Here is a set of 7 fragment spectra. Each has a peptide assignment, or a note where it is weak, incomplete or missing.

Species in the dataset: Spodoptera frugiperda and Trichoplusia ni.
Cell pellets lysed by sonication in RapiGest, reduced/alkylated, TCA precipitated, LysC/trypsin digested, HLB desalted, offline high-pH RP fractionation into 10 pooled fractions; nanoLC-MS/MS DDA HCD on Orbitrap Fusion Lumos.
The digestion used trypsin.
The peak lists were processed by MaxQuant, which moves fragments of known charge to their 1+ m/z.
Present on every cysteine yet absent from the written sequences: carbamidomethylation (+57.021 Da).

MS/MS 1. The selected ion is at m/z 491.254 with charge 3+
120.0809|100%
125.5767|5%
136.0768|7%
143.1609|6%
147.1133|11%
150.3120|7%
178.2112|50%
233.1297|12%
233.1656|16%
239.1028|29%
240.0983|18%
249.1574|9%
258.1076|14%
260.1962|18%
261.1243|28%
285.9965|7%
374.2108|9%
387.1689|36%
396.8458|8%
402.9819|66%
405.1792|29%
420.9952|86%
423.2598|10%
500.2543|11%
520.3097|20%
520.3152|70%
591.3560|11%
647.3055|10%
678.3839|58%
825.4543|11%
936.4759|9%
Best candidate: EQFIEFSAPYLK
Estimated confidence: 0.99
Modifications: none
Molecular formula: C71H102N14O20
From protein: Uroporphyrinogen decarboxylase (LOC113508348, A0A7E5X401)
Protein positions: 224-235
Assigned peaks: 120.0809 (imm(F)), 136.0768 (imm(Y)), 147.1133 (y1), 233.1297 (int. PY-CO), 240.0983 (b2-H2O), 258.1076 (b2), 260.1962 (y2), 261.1243 (int. PY), 374.2108 (int. PYL), 387.1689 (b3-H2O), 405.1792 (b3), 423.2598 (y3), 500.2543 (b4-H2O), 520.3152 (y4), 591.3560 (y5), 647.3055 (b5), 678.3839 (y6), 825.4543 (y7), 936.4759 (y8-H2O)

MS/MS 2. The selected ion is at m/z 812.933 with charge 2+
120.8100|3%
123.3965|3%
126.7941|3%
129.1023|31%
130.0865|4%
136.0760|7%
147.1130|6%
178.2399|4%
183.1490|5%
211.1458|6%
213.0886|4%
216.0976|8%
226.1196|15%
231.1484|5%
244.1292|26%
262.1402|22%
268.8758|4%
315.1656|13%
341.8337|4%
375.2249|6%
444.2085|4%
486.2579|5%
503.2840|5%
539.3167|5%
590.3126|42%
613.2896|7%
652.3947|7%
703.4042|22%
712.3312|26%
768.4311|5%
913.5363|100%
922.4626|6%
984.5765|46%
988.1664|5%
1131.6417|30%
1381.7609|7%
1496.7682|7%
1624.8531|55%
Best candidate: KDSYFAPIISQLDK
Estimated confidence: 0.60
Competing matches: KDSYFAPILSQLDK (confidence 0.40)
These differ only by I and L, which have the same mass.
Assigned peaks, assuming the first: 129.1023 (y1-H2O), 130.0865 (y1-NH3), 136.0760 (imm(Y)), 147.1130 (y1), 183.1490 (int. PI-CO), 211.1458 (int. PI), 216.0976 (int. SQ), 226.1196 (b2-H2O), 244.1292 (b2), 262.1402 (y2), 375.2249 (y3), 444.2085 (int. SQLD), 486.2579 (y4-NH3), 503.2840 (y4), 539.3167 (int. PIISQ), 590.3126 (y5), 703.4042 (y6), 712.3312 (b6), 913.5363 (y8), 922.4626 (b8), 984.5765 (y9), 1131.6417 (y10), 1496.7682 (y13), 1624.8531 (precursor)

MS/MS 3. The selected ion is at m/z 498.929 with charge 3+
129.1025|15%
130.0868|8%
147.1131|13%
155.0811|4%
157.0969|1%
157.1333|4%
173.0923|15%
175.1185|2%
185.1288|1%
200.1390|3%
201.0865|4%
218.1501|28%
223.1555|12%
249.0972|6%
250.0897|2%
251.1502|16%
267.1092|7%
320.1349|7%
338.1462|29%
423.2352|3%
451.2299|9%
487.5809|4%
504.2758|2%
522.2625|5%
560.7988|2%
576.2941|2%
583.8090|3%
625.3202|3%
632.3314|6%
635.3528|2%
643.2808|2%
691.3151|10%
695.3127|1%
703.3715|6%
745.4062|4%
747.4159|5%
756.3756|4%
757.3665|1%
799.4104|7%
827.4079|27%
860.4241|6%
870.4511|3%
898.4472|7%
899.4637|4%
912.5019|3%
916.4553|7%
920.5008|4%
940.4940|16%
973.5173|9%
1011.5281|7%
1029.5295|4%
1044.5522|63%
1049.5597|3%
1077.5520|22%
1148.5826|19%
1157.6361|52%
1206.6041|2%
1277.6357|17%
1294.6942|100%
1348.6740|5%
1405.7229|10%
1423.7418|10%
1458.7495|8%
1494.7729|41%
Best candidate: AEHLALERPMEAK
Estimated confidence: 0.99
Modifications: none
Molecular formula: C64H107N19O20S
From protein: Fasciclin-3 isoform X1 (LOC113502553, A0A7E5WGW6)
Protein positions: 205-217
Assigned peaks: 129.1025 (y1-H2O), 130.0868 (y1-NH3), 147.1131 (y1), 157.1333 (int. LA-CO), 173.0923 (a2), 185.1288 (int. LA), 200.1390 (y2-H2O), 201.0865 (b2), 218.1501 (y2), 223.1555 (int. HL-CO), 249.0972 (int. EH-H2O), 251.1502 (int. HL), 267.1092 (int. EH), 320.1349 (b3-H2O), 338.1462 (b3), 423.2352 (a4), 451.2299 (b4), 522.2625 (b5), 635.3528 (b6), 703.3715 (y12-H2O^2), 860.4241 (y7), 920.5008 (b8), 973.5173 (y8), 1044.5522 (y9), 1148.5826 (b10), 1157.6361 (y10), 1277.6357 (b11), 1294.6942 (y11), 1348.6740 (b12), 1405.7229 (y12-H2O), 1423.7418 (y12), 1494.7729 (precursor)

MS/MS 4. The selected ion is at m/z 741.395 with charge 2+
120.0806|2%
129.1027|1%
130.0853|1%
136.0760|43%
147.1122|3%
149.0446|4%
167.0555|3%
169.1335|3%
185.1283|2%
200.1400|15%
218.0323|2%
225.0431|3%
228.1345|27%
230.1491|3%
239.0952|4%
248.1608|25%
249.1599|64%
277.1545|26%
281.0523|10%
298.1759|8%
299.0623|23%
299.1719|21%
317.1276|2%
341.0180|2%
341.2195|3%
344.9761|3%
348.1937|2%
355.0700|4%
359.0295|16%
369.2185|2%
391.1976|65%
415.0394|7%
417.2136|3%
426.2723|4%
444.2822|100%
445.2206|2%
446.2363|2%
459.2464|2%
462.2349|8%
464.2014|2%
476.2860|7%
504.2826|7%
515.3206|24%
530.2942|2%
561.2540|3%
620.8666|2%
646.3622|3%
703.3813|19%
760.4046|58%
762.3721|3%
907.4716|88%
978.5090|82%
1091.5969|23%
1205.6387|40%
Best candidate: YINLAFGGMAPVTK
Estimated confidence: 0.99
Modifications: none
Molecular formula: C69H108N16O18S
From protein: xanthine dehydrogenase (LOC113497732, A0A7E5VYN6)
Protein positions: 479-492
Assigned peaks: 120.0806 (imm(F)), 129.1027 (y1-H2O), 130.0853 (y1-NH3), 136.0760 (imm(Y)), 147.1122 (y1), 185.1283 (int. LA), 200.1400 (int. IN-CO), 228.1345 (int. IN), 230.1491 (y2-H2O), 248.1608 (y2), 249.1599 (a2), 277.1545 (b2), 298.1759 (int. PVT), 299.1719 (int. NLA), 317.1276 (int. GGMA), 341.2195 (int. INL), 391.1976 (b3), 426.2723 (y4-H2O), 444.2822 (y4), 476.2860 (a4), 504.2826 (b4), 515.3206 (y5), 646.3622 (y6), 703.3813 (y7), 760.4046 (y8), 907.4716 (y9), 978.5090 (y10), 1091.5969 (y11), 1205.6387 (y12)

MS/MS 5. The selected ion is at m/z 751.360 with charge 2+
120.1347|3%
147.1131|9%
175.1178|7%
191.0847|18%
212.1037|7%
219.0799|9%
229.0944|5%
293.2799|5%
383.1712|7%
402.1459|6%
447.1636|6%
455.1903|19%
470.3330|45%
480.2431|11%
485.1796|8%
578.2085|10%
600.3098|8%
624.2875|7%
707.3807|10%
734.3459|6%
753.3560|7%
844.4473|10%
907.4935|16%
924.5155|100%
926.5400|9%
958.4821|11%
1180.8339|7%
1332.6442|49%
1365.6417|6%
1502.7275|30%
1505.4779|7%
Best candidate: M[Oxidation]ANNMPNNEPILK
Estimated confidence: 0.90
Modifications: oxidation on M1
Molecular formula: C62H104N18O21S2
From protein: Eukaryotic translation initiation factor 4 gamma 3 isoform X1 (LOC113495640, A0A7E5VPR5)
Protein positions: 787-799
Assigned peaks: 147.1131 (y1), 191.0847 (a2), 212.1037 (int. PN), 219.0799 (b2), 229.0944 (int. NN), 447.1636 (b4), 455.1903 (int. PNNE), 470.3330 (y4), 578.2085 (b5), 907.4935 (y8-NH3), 924.5155 (y8)

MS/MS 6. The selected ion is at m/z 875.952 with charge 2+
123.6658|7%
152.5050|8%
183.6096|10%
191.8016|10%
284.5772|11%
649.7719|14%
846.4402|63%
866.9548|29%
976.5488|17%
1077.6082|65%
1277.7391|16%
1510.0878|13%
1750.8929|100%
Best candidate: QTDESITVAFQDLRK
Estimated confidence: 0.60
Assigned peaks: 866.9548 (precursor-H2O^2), 976.5488 (y8), 1077.6082 (y9), 1277.7391 (y11), 1750.8929 (precursor)

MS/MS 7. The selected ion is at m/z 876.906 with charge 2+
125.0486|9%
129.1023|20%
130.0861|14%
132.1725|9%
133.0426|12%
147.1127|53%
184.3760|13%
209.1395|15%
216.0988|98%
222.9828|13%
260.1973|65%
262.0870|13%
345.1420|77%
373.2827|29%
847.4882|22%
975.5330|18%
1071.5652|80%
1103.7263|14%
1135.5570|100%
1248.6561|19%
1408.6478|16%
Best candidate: TNECLCQNNM[Oxidation]VILK
Estimated confidence: 0.99
Modifications: oxidation on M10
Molecular formula: C70H121N21O25S3
From protein: Exportin-1 (LOC113497767, A0A7E5VYT2)
Protein positions: 154-167
Assigned peaks: 129.1023 (y1-H2O), 130.0861 (y1-NH3), 133.0426 (imm(C(cam))), 147.1127 (y1), 216.0988 (b2), 260.1973 (y2), 262.0870 (int. NM[Oxidation]), 345.1420 (b3), 373.2827 (y3), 975.5330 (y8), 1071.5652 (y9-CH4SO), 1135.5570 (y9), 1248.6561 (y10)